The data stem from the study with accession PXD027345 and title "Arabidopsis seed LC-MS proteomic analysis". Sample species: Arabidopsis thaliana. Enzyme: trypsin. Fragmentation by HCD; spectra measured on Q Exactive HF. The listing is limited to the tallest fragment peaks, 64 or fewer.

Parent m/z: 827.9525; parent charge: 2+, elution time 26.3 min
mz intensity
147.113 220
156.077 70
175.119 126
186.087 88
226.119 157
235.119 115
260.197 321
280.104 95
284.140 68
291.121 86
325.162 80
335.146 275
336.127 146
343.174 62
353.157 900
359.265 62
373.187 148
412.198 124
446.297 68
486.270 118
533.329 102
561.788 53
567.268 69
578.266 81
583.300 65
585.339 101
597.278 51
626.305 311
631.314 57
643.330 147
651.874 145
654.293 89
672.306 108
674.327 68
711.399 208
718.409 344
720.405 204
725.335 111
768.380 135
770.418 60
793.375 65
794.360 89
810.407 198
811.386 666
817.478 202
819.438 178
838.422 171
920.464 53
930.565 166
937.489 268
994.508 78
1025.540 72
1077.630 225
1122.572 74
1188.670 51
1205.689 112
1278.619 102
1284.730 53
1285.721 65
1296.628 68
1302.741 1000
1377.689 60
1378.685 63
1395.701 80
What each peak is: 147.113 y1 | 260.197 y2 | 359.265 y3 | 446.297 y4 | 533.329 y5 | 718.409 y7 | 817.478 y8 | 930.565 y9 | 1077.630 y10 | 1205.689 y11 | 1302.741 y12 | 651.874 y12(2+) | 720.405 y13(2+) | 353.157 b3 | 578.266 b5 | 725.335 b6 | 838.422 b7 | 937.489 b8 | 994.508 b9 | 1122.572 b10 | 561.788 b10(2+) | 1296.628 b12 | 1395.701 b13 | 1188.670 y11-NH3 | 1284.730 y12-H2O | 1285.721 y12-NH3 | 711.399 y13-H2O(2+) | 335.146 b3-H2O | 336.127 b3-NH3 | 920.464 b8-NH3 | 1278.619 b12-H2O | 1377.689 b13-H2O | 1378.685 b13-NH3 | 325.162 a3 | 819.438 p-NH3(2+) | 186.087 int. GQ | 226.119 int. PQ | 235.119 int. HP | 373.187 int. PQF | 486.270 int. PQFL | 585.339 int. PQFLV
First choice: TNHPQFLVGQSSVLK [secure]
Molecular formula: C74H119N21O22
Calculated monoisotopic mass: 1653.8839 Da
Share of listed intensity explained: 71%
Backbone bonds with an ion: 13 of 14
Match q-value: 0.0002
Measured neutral mass: 1653.890 Da
Order taken from the database: T1-N2